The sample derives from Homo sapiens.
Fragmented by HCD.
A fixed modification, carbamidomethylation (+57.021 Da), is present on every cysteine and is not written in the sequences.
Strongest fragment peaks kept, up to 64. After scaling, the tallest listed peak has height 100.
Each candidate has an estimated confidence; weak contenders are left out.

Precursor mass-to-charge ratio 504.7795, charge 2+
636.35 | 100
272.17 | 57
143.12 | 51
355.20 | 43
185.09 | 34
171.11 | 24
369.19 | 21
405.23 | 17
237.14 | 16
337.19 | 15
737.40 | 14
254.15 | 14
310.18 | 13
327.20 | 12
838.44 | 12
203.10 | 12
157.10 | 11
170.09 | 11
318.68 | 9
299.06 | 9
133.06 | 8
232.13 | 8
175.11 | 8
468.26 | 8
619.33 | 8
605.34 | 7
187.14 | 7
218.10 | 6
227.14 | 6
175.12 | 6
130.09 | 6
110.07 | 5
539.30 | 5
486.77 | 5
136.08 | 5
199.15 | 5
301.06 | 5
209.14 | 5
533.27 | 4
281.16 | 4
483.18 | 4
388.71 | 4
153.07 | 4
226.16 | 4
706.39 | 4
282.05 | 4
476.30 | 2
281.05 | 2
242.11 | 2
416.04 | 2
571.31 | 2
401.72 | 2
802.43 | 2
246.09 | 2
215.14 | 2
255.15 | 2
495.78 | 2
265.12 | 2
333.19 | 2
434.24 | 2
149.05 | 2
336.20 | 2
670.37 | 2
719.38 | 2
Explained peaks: 133.06 y1 +N, 232.13 y2 +V, 369.19 y3 +H, 468.26 y4 +V, 539.30 y5 +A, 636.35 y6 +P, 318.68 y6²⁺, 737.40 y7 +T, 838.44 y8 +T, 171.11 b2 +GL, 619.33 y6-NH3, 719.38 y7-H2O, 254.15 b3-H2O, 355.20 b4-H2O, 143.12 a2, 495.78 p-H2O²⁺, 175.11 internal TT-CO, 185.09 internal TT-H2O, 187.14 internal LT-CO, 203.10 internal TT, 209.14 internal VH-CO, 215.14 internal LT, 237.14 internal VH, 336.20 internal VHV, 405.23 internal PAVH, 110.07 imm. H
Best match: GLTTPAVHVN
Chance of being right: 99%
Competing matches: none in contention
Mods: none | Formula: C44H73N13O14 | Protein match: Ephrin type-A receptor 1 (EPHA1, P21709) | Protein positions: 398-407 | Measured neutral mass: 1007.544 Da